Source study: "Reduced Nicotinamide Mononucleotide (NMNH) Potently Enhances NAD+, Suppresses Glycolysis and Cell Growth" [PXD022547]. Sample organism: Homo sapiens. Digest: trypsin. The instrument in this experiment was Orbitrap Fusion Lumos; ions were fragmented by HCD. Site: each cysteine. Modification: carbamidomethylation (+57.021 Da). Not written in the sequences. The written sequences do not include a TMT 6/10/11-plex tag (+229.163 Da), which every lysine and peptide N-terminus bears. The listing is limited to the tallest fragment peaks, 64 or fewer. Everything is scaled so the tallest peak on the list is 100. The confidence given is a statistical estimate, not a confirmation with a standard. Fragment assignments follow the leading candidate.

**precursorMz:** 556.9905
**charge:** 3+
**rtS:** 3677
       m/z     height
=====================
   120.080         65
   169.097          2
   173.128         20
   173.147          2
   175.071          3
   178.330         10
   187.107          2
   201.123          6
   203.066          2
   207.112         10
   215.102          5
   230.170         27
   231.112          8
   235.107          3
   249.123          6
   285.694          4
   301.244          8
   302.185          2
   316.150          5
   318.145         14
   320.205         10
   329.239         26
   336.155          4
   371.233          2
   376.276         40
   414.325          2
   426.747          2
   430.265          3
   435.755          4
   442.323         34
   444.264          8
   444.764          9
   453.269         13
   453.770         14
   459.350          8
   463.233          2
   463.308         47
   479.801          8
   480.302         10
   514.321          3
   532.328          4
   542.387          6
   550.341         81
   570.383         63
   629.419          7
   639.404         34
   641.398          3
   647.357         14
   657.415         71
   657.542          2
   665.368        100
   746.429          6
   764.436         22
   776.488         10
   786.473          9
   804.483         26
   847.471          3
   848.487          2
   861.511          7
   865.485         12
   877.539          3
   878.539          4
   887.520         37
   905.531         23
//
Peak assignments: {"376.276": "y1", "463.308": "y2", "550.341": "y3", "665.368": "y4", "764.436": "y5", "865.485": "y6", "329.239": "b1", "442.323": "b2", "570.383": "b3", "657.415": "b4", "804.483": "b5", "905.531": "b6", "532.328": "y3-H2O", "647.357": "y4-H2O", "746.429": "y5-H2O", "847.471": "y6-H2O", "639.404": "b4-H2O", "786.473": "b5-H2O", "887.520": "b6-H2O", "301.244": "a1", "414.325": "a2", "542.387": "a3", "629.419": "a4", "776.488": "a5", "877.539": "a6", "173.128": "internal-TV-CO", "175.071": "internal-SS", "187.107": "internal-VD-CO", "201.123": "internal-TV", "203.066": "internal-DS", "207.112": "internal-SF-CO", "215.102": "internal-VD", "231.112": "internal-FT-H2O", "235.107": "internal-SF", "249.123": "internal-FT", "316.150": "internal-TVD", "318.145": "internal-SFT-H2O", "336.155": "internal-SFT", "120.080": "imm(F)", "230.170": "tag ion"}
Proposed peptide: VLQSFTVDSSK
Certainty: almost certain
PTMs: only the fixed ones
Calculated monoisotopic mass: 1667.9500 Da
Precursor mass error: -0.2 ppm
Explained intensity: 87%
Backbone bonds with an ion: 10 of 10
From protein: Filamin-B (FLNB, O75369)
Location: 1439-1449
Organism: Homo sapiens
Measured neutral mass: 1667.950 Da